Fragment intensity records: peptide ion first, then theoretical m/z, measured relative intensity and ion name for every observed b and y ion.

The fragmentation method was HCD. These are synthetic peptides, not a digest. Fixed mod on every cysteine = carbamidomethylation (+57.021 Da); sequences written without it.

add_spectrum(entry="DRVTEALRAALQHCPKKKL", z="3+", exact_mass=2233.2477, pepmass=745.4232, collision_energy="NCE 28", ms2={132.102: (8, "y1"), 260.197: (50, "y2"), 388.292: (28, "y3"), 598.841: (10, "b11^2+"), 601.294: (11, "b5"), 613.440: (19, "y5"), 662.870: (18, "b12^2+"), 731.400: (28, "b13^2+"), 811.415: (53, "b14^2+"), 817.488: (13, "y14^2+"), 923.989: (100, "b16^2+"), 988.036: (78, "b17^2+")})

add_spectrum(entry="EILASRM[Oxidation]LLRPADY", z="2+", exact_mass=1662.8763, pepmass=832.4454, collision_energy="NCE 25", ms2={243.134: (2, "b2"), 297.108: (1, "y2"), 356.218: (1, "b3"), 465.198: (9, "y4"), 600.350: (15, "b10^2+"), 621.299: (2, "y5"), 670.388: (2, "b6"), 684.395: (2, "b12^2+"), 711.382: (1, "y12^2+"), 734.383: (1, "y6"), 741.909: (100, "b13^2+"), 767.924: (9, "y13^2+"), 817.424: (1, "b7"), 930.508: (1, "b8"), 994.503: (1, "y8"), 1043.592: (1, "b9")})

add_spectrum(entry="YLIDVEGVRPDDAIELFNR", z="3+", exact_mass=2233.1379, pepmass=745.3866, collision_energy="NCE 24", ms2={175.119: (1, "y1"), 277.155: (44, "b2"), 289.162: (1, "y2"), 339.682: (1, "y5^2+"), 390.239: (4, "b3"), 396.224: (1, "y6^2+"), 436.230: (2, "y3"), 505.266: (5, "b4"), 523.287: (1, "b9^2+"), 549.314: (2, "y4"), 595.296: (1, "y10^2+"), 604.334: (2, "b5"), 673.347: (7, "y11^2+"), 678.357: (4, "y5"), 722.359: (1, "b13^2+"), 722.881: (3, "y12^2+"), 733.377: (1, "b6"), 751.392: (21, "y13^2+"), 778.901: (1, "b14^2+"), 790.398: (1, "b7"), 791.441: (1, "y6"), 815.913: (33, "y14^2+"), 843.423: (1, "b15^2+"), 862.478: (3, "y7"), 865.447: (20, "y15^2+"), 889.467: (1, "b8"), 922.961: (65, "y16^2+"), 977.505: (1, "y8"), 979.503: (100, "y17^2+"), 1036.045: (7, "y18^2+"), 1045.568: (1, "b9"), 1189.585: (3, "y10"), 1443.711: (1, "b13"), 1556.796: (1, "b14")})

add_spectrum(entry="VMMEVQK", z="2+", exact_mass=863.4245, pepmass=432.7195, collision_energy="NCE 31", ms2={147.113: (13, "y1"), 231.116: (23, "b2"), 275.171: (35, "y2"), 317.665: (1, "y5^2+"), 362.157: (1, "b3"), 374.240: (37, "y3"), 383.185: (2, "y6^2+"), 491.199: (9, "b4"), 503.282: (24, "y4"), 634.323: (100, "y5"), 765.363: (52, "y6")})

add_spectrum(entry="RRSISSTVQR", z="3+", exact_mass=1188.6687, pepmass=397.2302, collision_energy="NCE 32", ms2={157.108: (16, "b2^2+"), 175.119: (100, "y1"), 303.178: (24, "y2"), 394.722: (40, "b7^2+"), 402.246: (47, "y3"), 444.257: (25, "b8^2+"), 517.291: (23, "y9^2+"), 590.326: (33, "y5"), 677.358: (26, "y6"), 790.442: (23, "y7")})

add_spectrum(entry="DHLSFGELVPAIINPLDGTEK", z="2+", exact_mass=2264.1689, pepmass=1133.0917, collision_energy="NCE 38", ms2={147.113: (5, "y1"), 253.093: (100, "b2"), 366.177: (57, "b3"), 434.225: (14, "y4"), 453.209: (19, "b4"), 549.251: (9, "y5"), 657.299: (7, "b6"), 759.388: (48, "y7"), 786.342: (28, "b7"), 873.431: (14, "y8"), 899.426: (14, "b8"), 986.515: (6, "y9"), 998.494: (13, "b9"), 1267.689: (16, "y12")})

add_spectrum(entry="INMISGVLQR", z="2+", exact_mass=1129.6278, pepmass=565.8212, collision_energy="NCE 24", ms2={175.119: (4, "y1"), 228.134: (51, "b2"), 303.178: (3, "y2"), 359.175: (41, "b3"), 416.262: (8, "y3"), 452.258: (4, "y8^2+"), 472.259: (8, "b4"), 509.279: (4, "y9^2+"), 515.330: (4, "y4"), 559.291: (3, "b5"), 572.352: (25, "y5"), 659.383: (100, "y6"), 715.381: (1, "b7"), 772.468: (40, "y7"), 903.508: (46, "y8"), 1017.551: (13, "y9")})

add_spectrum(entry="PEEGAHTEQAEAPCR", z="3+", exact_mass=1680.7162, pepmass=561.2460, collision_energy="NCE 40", ms2={175.119: (34, "y1"), 216.605: (12, "y3^2+"), 227.103: (50, "b2"), 311.135: (31, "b6^2+"), 335.150: (8, "y2"), 356.145: (14, "b3"), 361.659: (22, "b7^2+"), 413.167: (4, "b4"), 426.180: (15, "b8^2+"), 432.202: (72, "y3"), 484.204: (16, "b5"), 490.209: (22, "b9^2+"), 503.239: (100, "y4"), 525.728: (4, "b10^2+"), 590.249: (7, "b11^2+"), 599.767: (23, "y10^2+"), 621.263: (14, "b6"), 632.282: (64, "y5"), 663.796: (10, "y12^2+"), 703.319: (79, "y6"), 722.310: (4, "b7"), 728.318: (7, "y13^2+"), 754.310: (7, "b14^2+"), 792.839: (9, "y14^2+"), 831.378: (53, "y7"), 851.353: (6, "b8"), 960.420: (48, "y8"), 1061.468: (60, "y9"), 1198.527: (6, "y10")})

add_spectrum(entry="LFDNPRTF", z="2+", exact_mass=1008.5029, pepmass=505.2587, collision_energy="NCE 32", ms2={166.086: (2, "y1"), 260.648: (1, "y4^2+"), 261.160: (10, "b2"), 267.134: (2, "y2"), 317.669: (1, "y5^2+"), 376.187: (4, "b3"), 423.235: (2, "y3"), 448.717: (1, "y7^2+"), 490.230: (1, "b4"), 520.288: (33, "y4"), 634.331: (42, "y5"), 743.383: (1, "b6"), 749.358: (100, "y6"), 896.426: (41, "y7")})

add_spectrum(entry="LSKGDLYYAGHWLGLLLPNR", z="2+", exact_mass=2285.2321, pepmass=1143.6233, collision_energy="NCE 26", ms2={175.119: (14, "y1"), 386.215: (100, "y3"), 499.299: (41, "y4"), 501.267: (27, "b5"), 612.383: (28, "y5"), 614.351: (14, "b6"), 777.414: (27, "b7"), 782.488: (32, "y7"), 893.494: (33, "y15^2+"), 895.572: (28, "y8"), 940.477: (24, "b8"), 979.518: (38, "y17^2+"), 1011.515: (42, "b9"), 1043.565: (28, "y18^2+"), 1068.536: (10, "b10"), 1081.652: (34, "y9"), 1087.081: (14, "y19^2+"), 1205.595: (33, "b11"), 1218.711: (28, "y10"), 1275.732: (56, "y11"), 1346.769: (39, "y12"), 1504.758: (12, "b13"), 1509.833: (14, "y13")})

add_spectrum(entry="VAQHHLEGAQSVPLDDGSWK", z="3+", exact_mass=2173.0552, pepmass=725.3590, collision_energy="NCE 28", ms2={147.113: (3, "y1"), 171.113: (2, "b2"), 299.171: (1, "b3"), 333.192: (1, "y2"), 343.690: (1, "b6^2+"), 408.212: (3, "b7^2+"), 436.230: (1, "b4"), 436.722: (4, "b8^2+"), 459.222: (31, "y8^2+"), 472.241: (8, "b9^2+"), 477.246: (6, "y4"), 508.756: (2, "y9^2+"), 536.270: (23, "b10^2+"), 573.289: (3, "b5"), 579.786: (29, "b11^2+"), 592.273: (4, "y5"), 629.320: (8, "b12^2+"), 680.331: (1, "y13^2+"), 686.373: (4, "b6"), 707.299: (8, "y6"), 815.416: (6, "b7"), 820.384: (5, "y7"), 872.437: (3, "b8"), 917.436: (100, "y8"), 938.453: (1, "y17^2+"), 943.474: (11, "b9"), 1016.505: (4, "y9"), 1071.533: (3, "b10"), 1103.537: (7, "y10"), 1158.565: (3, "b11"), 1231.595: (1, "y11"), 1257.633: (4, "b12")})

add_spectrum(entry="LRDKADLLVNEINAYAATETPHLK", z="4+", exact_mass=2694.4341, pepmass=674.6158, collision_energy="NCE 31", ms2={147.113: (19, "y1"), 247.658: (2, "y4^2+"), 260.197: (11, "y2"), 270.192: (3, "b2"), 342.210: (3, "b9^3+"), 350.193: (6, "b6^2+"), 385.219: (4, "b3"), 397.256: (15, "y3"), 406.735: (17, "b7^2+"), 413.227: (14, "y7^2+"), 423.238: (6, "b11^3+"), 448.745: (7, "y8^2+"), 460.933: (4, "b12^3+"), 463.277: (17, "b8^2+"), 484.264: (5, "y9^2+"), 494.309: (68, "y4"), 498.947: (7, "b13^3+"), 512.811: (15, "b9^2+"), 513.314: (11, "b4"), 522.626: (29, "b14^3+"), 565.796: (5, "y10^2+"), 569.833: (19, "b10^2+"), 584.352: (4, "b5"), 595.356: (35, "y5"), 601.314: (3, "y11^2+"), 634.354: (100, "b11^2+"), 658.336: (3, "y12^2+"), 666.362: (6, "y18^3+"), 690.896: (32, "b12^2+"), 699.378: (19, "b6"), 714.878: (4, "y13^2+"), 724.399: (41, "y6"), 728.383: (2, "y20^3+"), 747.917: (70, "b13^2+"), 783.436: (97, "b14^2+"), 809.424: (5, "y22^3+"), 812.462: (15, "b7"), 825.446: (61, "y7"), 836.420: (7, "y15^2+"), 850.450: (18, "b23^3+"), 861.457: (6, "y23^3+"), 864.968: (18, "b15^2+"), 896.484: (79, "y8"), 900.486: (12, "b16^2+"), 925.547: (19, "b8"), 936.005: (4, "b17^2+"), 967.521: (69, "y9"), 1024.615: (12, "b9"), 1130.584: (19, "y10"), 1138.658: (5, "b10"), 1201.621: (7, "y11"), 1267.700: (4, "b11"), 1315.664: (7, "y12")})

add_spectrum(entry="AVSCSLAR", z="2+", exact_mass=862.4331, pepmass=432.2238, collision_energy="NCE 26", ms2={171.113: (21, "b2"), 175.119: (3, "y1"), 246.156: (3, "y2"), 258.145: (2, "b3"), 303.655: (3, "y5^2+"), 347.171: (9, "y6^2+"), 359.240: (3, "y3"), 396.705: (2, "y7^2+"), 418.175: (1, "b4"), 446.272: (20, "y4"), 606.303: (13, "y5"), 693.335: (100, "y6"), 792.403: (1, "y7")})